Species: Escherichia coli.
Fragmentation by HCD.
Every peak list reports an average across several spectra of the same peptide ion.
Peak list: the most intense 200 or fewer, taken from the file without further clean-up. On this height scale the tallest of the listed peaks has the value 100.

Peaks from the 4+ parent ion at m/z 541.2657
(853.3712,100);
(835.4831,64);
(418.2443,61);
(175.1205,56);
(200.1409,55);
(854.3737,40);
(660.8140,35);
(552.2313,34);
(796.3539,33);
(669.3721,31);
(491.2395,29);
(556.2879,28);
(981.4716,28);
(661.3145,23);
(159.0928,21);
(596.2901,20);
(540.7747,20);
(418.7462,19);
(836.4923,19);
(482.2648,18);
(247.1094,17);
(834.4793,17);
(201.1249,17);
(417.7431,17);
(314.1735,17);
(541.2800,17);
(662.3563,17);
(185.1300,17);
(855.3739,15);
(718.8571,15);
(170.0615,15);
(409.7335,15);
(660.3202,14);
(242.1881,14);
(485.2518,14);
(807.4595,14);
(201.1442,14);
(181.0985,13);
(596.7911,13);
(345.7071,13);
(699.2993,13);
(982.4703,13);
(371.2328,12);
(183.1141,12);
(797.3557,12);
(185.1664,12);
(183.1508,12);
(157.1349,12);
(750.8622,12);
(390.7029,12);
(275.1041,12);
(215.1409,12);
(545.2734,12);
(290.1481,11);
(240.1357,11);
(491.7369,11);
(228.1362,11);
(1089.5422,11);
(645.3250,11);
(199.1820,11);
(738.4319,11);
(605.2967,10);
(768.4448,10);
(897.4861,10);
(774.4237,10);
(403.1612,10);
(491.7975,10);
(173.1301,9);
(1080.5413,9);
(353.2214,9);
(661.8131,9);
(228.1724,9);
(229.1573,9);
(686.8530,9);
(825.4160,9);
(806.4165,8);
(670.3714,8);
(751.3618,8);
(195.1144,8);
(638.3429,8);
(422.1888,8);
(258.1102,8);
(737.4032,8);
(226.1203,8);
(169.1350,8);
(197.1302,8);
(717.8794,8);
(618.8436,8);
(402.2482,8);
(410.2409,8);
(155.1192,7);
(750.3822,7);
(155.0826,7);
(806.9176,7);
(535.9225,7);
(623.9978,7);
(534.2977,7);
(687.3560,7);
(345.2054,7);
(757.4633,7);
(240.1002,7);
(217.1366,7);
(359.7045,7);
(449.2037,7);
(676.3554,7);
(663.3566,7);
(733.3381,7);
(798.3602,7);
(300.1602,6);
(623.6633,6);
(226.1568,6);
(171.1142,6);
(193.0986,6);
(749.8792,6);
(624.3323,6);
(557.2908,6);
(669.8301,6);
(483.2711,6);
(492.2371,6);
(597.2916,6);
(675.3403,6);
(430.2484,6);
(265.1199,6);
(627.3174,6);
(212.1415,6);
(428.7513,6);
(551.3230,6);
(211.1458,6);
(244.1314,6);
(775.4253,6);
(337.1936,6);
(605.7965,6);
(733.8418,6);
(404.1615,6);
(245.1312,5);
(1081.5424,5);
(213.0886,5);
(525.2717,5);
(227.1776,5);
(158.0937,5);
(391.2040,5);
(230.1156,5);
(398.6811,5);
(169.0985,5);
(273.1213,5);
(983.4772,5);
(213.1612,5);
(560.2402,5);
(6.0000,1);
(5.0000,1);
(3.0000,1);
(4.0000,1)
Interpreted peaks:
| m/z | ion |
|---|---|
| 175.12 | y1 |
| 290.15 | y2 |
| 552.23 | y4 |
| 699.30 | y5 |
| 796.35 | y6 |
| 398.68 | y6²⁺ |
| 853.37 | y7 |
| 981.47 | y8 |
| 491.24 | y8²⁺ |
| 1080.54 | y9 |
| 605.30 | y10²⁺ |
| 750.86 | y12²⁺ |
| 242.19 | b2 |
| 371.23 | b3 |
| 534.30 | b4 |
| 662.36 | b5 |
| 825.42 | b6 |
| 158.09 | y1-NH3 |
| 273.12 | y2-NH3 |
| 596.29 | y10-H2O²⁺ |
| 660.32 | y11-H2O²⁺ |
| 660.81 | y11-NH3²⁺ |
| 353.22 | b3-H2O |
| 645.33 | b5-NH3 |
| 675.34 | b11-NH3²⁺ |
| 1081.54 | prec²⁺ |
| 430.25 | internal KGPF |
| 491.74 | y8²⁺ M+1 |
| 492.24 | y8²⁺ M+2 |
| 596.79 | y10-H2O²⁺ M+1 |
| 597.29 | y10-H2O²⁺ M+2 |
| 605.80 | y10²⁺ M+1 |
| 661.31 | y11-NH3²⁺ M+1 |
| 661.81 | y11-NH3²⁺ M+2 |
| 663.36 | b5 M+1 |
| 751.36 | y12²⁺ M+1 |
| 797.36 | y6 M+1 |
| 798.36 | y6 M+2 |
| 854.37 | y7 M+1 |
| 855.37 | y7 M+2 |
| 982.47 | y8 M+1 |
| 983.48 | y8 M+2 |
Likeliest peptide: LKEYQYQEVKGPFMMDR
Match confidence: confident, 99%
Not ruled out: none
Formula: C97H148N24O28S2
Calculated mass: 2161.0336 Da
Order not shown by the fragments: L1-K2